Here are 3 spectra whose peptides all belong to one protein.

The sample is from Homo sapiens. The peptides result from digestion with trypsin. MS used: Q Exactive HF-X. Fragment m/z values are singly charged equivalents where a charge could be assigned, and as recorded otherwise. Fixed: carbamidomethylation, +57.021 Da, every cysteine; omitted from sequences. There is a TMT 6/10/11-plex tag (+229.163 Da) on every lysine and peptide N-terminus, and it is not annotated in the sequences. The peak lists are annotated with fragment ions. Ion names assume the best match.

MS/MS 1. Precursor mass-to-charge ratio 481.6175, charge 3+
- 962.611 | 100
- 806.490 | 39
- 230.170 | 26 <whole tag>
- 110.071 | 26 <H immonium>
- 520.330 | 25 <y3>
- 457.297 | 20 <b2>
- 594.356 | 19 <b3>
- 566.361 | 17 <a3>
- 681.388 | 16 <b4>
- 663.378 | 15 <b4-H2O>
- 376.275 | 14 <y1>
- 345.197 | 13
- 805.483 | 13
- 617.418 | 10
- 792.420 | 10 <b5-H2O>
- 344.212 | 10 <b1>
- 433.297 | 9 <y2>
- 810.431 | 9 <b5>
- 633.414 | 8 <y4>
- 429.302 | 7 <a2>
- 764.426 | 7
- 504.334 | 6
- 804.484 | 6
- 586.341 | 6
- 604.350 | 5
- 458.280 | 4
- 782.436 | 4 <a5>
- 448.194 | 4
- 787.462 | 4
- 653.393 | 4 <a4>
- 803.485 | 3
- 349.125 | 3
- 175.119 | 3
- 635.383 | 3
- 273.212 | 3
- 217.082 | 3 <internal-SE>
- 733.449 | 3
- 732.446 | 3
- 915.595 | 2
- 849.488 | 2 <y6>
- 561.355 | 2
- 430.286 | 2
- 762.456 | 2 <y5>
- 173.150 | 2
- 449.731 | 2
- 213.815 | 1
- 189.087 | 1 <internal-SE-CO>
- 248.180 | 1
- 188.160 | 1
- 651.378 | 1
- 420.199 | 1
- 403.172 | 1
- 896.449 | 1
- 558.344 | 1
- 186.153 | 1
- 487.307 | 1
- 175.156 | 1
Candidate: NLHSEISGK 0.99

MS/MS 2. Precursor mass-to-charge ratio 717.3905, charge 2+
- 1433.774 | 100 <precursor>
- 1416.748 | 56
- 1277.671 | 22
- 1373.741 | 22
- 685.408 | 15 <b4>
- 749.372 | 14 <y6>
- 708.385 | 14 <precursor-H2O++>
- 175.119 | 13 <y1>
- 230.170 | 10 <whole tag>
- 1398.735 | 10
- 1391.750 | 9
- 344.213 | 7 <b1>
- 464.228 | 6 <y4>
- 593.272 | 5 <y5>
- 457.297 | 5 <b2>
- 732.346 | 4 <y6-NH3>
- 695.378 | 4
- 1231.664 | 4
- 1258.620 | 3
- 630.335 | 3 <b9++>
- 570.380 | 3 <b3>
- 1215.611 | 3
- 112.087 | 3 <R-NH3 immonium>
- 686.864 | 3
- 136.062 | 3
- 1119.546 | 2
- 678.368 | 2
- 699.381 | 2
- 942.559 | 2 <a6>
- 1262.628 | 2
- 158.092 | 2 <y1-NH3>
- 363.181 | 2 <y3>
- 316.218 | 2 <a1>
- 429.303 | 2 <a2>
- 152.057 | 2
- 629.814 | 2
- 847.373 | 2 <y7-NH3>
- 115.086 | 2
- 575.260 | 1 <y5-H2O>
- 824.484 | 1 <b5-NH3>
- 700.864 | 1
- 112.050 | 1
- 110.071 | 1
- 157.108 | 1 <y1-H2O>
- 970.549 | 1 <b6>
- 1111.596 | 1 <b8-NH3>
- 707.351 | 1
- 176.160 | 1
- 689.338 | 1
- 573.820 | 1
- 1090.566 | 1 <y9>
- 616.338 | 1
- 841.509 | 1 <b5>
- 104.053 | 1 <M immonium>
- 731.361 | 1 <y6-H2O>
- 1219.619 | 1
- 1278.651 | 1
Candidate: NLIDRETGMR 0.99

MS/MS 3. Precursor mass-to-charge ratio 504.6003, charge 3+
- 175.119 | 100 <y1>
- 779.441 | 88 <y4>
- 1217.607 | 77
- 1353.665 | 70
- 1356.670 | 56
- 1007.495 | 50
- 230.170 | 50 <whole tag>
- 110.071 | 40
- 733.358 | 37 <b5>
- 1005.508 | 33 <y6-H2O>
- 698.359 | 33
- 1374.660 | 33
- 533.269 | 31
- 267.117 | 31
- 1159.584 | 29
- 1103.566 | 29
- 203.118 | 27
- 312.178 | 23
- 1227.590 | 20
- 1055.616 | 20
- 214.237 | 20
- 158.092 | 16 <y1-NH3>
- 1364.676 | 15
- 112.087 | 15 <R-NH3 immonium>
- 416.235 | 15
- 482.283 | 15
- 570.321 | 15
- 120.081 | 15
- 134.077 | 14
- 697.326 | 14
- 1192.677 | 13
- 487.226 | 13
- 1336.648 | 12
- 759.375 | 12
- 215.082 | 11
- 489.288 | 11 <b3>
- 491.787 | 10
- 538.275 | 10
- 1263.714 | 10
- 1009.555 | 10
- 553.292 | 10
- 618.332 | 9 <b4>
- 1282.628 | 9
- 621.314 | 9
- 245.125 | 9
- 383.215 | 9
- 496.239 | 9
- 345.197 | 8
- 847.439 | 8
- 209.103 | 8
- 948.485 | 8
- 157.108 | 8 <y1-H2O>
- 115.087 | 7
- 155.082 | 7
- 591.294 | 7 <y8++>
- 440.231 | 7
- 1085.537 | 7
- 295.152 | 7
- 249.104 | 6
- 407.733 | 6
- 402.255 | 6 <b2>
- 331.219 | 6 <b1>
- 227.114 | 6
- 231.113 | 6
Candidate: TASEDSCKR 0.99

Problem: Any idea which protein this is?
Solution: Desmoplakin (DSP, P15924).